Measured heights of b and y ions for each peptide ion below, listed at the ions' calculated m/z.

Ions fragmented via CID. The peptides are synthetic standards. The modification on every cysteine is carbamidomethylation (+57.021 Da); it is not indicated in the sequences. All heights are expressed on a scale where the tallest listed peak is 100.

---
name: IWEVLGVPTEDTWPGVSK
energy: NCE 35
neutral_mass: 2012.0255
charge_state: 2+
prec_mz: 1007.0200
mz: [429.213, 487.287, 528.282, 641.366, 673.367, 698.387, 774.414, 797.456, 889.441, 1216.584, 1315.653, 1340.673, 1372.674, 1485.758, 1526.753, 1584.827, 1779.895]
abundance: [2, 15, 4, 5, 2, 9, 1, 44, 2, 100, 5, 1, 19, 4, 11, 1, 3]
ann: ["b3", "y5", "b4", "b5", "y6", "b6", "y7", "b7", "y8", "y11", "y12", "b12", "y13", "y14", "b13", "y15", "b16"]

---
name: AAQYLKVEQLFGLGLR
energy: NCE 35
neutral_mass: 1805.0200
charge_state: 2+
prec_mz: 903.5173
mz: [271.140, 345.224, 434.203, 458.309, 515.330, 516.280, 547.287, 630.377, 646.356, 662.398, 674.867, 675.382, 686.919, 731.409, 759.919, 768.451, 774.451, 775.482, 832.480, 867.999, 1031.552, 1032.584, 1131.652, 1144.636, 1259.747, 1291.704, 1348.726, 1372.831, 1461.810, 1535.894, 1631.916]
abundance: [1, 3, 4, 2, 9, 3, 7, 5, 1, 12, 2, 3, 3, 2, 16, 100, 13, 13, 5, 4, 3, 29, 32, 4, 22, 4, 1, 7, 3, 2, 2]
ann: ["b3", "y3", "b4", "y4", "y5", "b9^2+", "b5", "y11^2+", "b11^2+", "y6", "b12^2+", "b6", "y12^2+", "b13^2+", "b14^2+", "y13^2+", "b7", "y7", "y14^2+", "y15^2+", "b9", "y9", "y10", "b10", "y11", "b11", "b12", "y12", "b13", "y13", "b15"]

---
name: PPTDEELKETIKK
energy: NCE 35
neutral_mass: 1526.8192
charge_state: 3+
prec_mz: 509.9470
mz: [147.113, 195.113, 245.173, 275.208, 296.160, 373.742, 388.292, 411.187, 430.284, 455.729, 489.340, 494.806, 520.251, 540.230, 559.327, 570.775, 616.840, 618.382, 627.317, 667.364, 669.273, 691.364, 715.891, 746.477, 782.357, 910.452, 1253.626]
abundance: [2, 1, 1, 1, 1, 3, 5, 17, 40, 2, 10, 6, 5, 6, 15, 6, 3, 22, 5, 13, 25, 100, 48, 2, 13, 3, 2]
ann: ["y1", "b2", "y4^2+", "y2", "b3", "y6^2+", "y3", "b4", "y7^2+", "b8^2+", "y4", "y8^2+", "b9^2+", "b5", "y9^2+", "b10^2+", "y10^2+", "y5", "b11^2+", "y11^2+", "b6", "b12^2+", "y12^2+", "y6", "b7", "b8", "b11"]

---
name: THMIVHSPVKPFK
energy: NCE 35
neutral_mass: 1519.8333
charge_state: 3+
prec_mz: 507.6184
mz: [239.114, 358.229, 360.187, 370.154, 391.234, 401.745, 403.703, 470.274, 483.238, 501.763, 519.329, 576.350, 582.307, 641.871, 687.871, 715.450, 719.366, 802.482, 806.398]
abundance: [36, 12, 26, 12, 6, 22, 38, 6, 4, 90, 4, 16, 10, 100, 18, 38, 8, 12, 6]
ann: ["b2", "y6^2+", "b6^2+", "b3", "y3", "y7^2+", "b7^2+", "y8^2+", "b4", "b9^2+", "y4", "y10^2+", "b5", "y11^2+", "b12^2+", "y6", "b6", "y7", "b7"]

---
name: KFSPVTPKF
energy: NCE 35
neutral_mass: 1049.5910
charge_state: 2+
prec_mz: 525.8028
mz: [166.086, 276.171, 280.166, 294.181, 344.705, 363.203, 379.216, 388.221, 391.234, 443.263, 460.255, 492.282, 559.324, 591.350, 660.372, 688.403, 757.424, 775.435, 885.519, 922.503]
abundance: [7, 20, 1, 11, 8, 16, 2, 1, 73, 4, 1, 16, 14, 2, 100, 43, 16, 70, 20, 83]
ann: ["y1", "b2", "b5^2+", "y2", "y6^2+", "b3", "b7^2+", "y7^2+", "y3", "b8^2+", "b4", "y4", "b5", "y5", "b6", "y6", "b7", "y7", "b8", "y8"]

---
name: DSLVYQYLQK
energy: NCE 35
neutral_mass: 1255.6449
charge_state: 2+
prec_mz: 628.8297
mz: [275.171, 316.150, 388.255, 415.219, 471.258, 527.800, 551.319, 571.316, 578.282, 679.377, 706.341, 842.441, 869.404, 941.509, 982.488, 1110.547]
abundance: [1, 24, 3, 25, 2, 3, 10, 2, 7, 14, 5, 100, 4, 61, 5, 8]
ann: ["y2", "b3", "y3", "b4", "y7^2+", "y8^2+", "y4", "y9^2+", "b5", "y5", "b6", "y6", "b7", "y7", "b8", "b9"]

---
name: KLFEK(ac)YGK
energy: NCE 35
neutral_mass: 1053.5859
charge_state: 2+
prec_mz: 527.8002
mz: [204.134, 242.186, 333.676, 367.198, 389.255, 407.211, 463.753, 518.297, 537.303, 666.346, 688.403, 813.414, 851.466, 908.488, 926.498]
abundance: [5, 5, 1, 9, 2, 2, 2, 18, 21, 16, 8, 100, 12, 11, 88]
ann: ["y2", "b2", "y5^2+", "y3", "b3", "y6^2+", "y7^2+", "b4", "y4", "y5", "b5", "y6", "b6", "b7", "y7"]

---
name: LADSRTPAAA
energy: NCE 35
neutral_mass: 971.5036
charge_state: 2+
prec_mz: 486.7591
mz: [161.092, 185.128, 300.155, 329.182, 371.198, 387.187, 394.698, 406.717, 430.230, 442.235, 543.289, 586.331, 644.336, 673.363, 788.390, 812.426, 859.427, 883.463]
abundance: [6, 13, 5, 14, 3, 2, 3, 30, 10, 100, 6, 3, 18, 9, 40, 24, 4, 3]
ann: ["y2", "b2", "b3", "y4", "b7^2+", "b4", "y8^2+", "b8^2+", "y5", "b9^2+", "b5", "y6", "b6", "y7", "y8", "b8", "y9", "b9"]

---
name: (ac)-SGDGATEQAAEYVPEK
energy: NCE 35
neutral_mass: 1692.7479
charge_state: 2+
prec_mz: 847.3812
mz: [276.155, 359.120, 373.208, 430.157, 453.732, 472.277, 517.761, 531.205, 632.806, 635.340, 660.247, 696.836, 764.383, 782.860, 788.306, 835.420, 859.343, 906.457, 930.380, 1034.515, 1059.422, 1163.558, 1222.486, 1264.606, 1321.554]
abundance: [1, 2, 84, 7, 1, 20, 2, 2, 3, 12, 2, 1, 7, 12, 3, 7, 8, 6, 11, 7, 15, 3, 26, 6, 100]
ann: ["y2", "b4", "y3", "b5", "y8^2+", "y4", "y9^2+", "b6", "y11^2+", "y5", "b7", "y13^2+", "y6", "y15^2+", "b8", "y7", "b9", "y8", "b10", "y9", "b11", "y10", "b12", "y11", "b13"]

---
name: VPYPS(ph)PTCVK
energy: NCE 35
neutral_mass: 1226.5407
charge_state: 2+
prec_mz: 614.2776
mz: [197.128, 360.192, 386.159, 406.212, 434.685, 457.245, 507.260, 516.217, 564.743, 604.312, 624.243, 721.296, 771.311, 868.363, 1031.427, 1081.442]
abundance: [2, 16, 2, 2, 7, 1, 2, 18, 100, 27, 1, 2, 5, 21, 3, 2]
ann: ["b2", "b3", "y6^2+", "y3", "y7^2+", "b4", "y4", "y8^2+", "y9^2+", "y5", "b5", "b6", "y6", "y7", "y8", "b9"]

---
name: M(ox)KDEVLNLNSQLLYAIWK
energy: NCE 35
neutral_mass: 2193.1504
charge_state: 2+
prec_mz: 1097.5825
mz: [333.192, 391.165, 446.276, 517.313, 520.207, 619.276, 680.377, 732.360, 793.461, 846.403, 874.948, 906.545, 931.490, 959.487, 1024.065, 1024.530, 1034.603, 1073.530, 1121.635, 1160.562, 1235.678, 1288.620, 1348.762, 1401.704, 1462.805, 1514.788, 1575.889, 1674.958, 1677.852, 1748.889, 1804.000, 1861.973, 1919.027]
abundance: [18, 5, 18, 36, 9, 18, 45, 32, 32, 23, 9, 23, 14, 36, 9, 14, 32, 23, 36, 5, 95, 9, 50, 18, 100, 27, 82, 18, 27, 18, 14, 41, 18]
ann: ["y2", "b3", "y3", "y4", "b4", "b5", "y5", "b6", "y6", "b7", "b15^2+", "y7", "b16^2+", "b8", "y17^2+", "b17^2+", "y8", "b9", "y9", "b10", "y10", "b11", "y11", "b12", "y12", "b13", "y13", "y14", "b14", "b15", "y15", "b16", "y16"]

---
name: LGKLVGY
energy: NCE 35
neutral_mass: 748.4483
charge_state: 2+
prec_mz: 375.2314
mz: [171.113, 182.081, 239.103, 284.694, 299.208, 318.689, 338.171, 412.292, 451.255, 511.360, 568.382, 579.350, 636.372]
abundance: [9, 34, 52, 2, 5, 3, 8, 9, 5, 66, 44, 33, 100]
ann: ["b2", "y1", "y2", "b6^2+", "b3", "y6^2+", "y3", "b4", "y4", "b5", "b6", "y5", "y6"]

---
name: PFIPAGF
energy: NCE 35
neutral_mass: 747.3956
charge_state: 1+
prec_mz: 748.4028
mz: [245.128, 294.145, 358.213, 391.198, 455.265, 504.282, 526.302, 583.324, 651.350]
abundance: [2, 2, 4, 100, 2, 9, 6, 20, 1]
ann: ["b2", "y3", "b3", "y4", "b4", "y5", "b5", "b6", "y6"]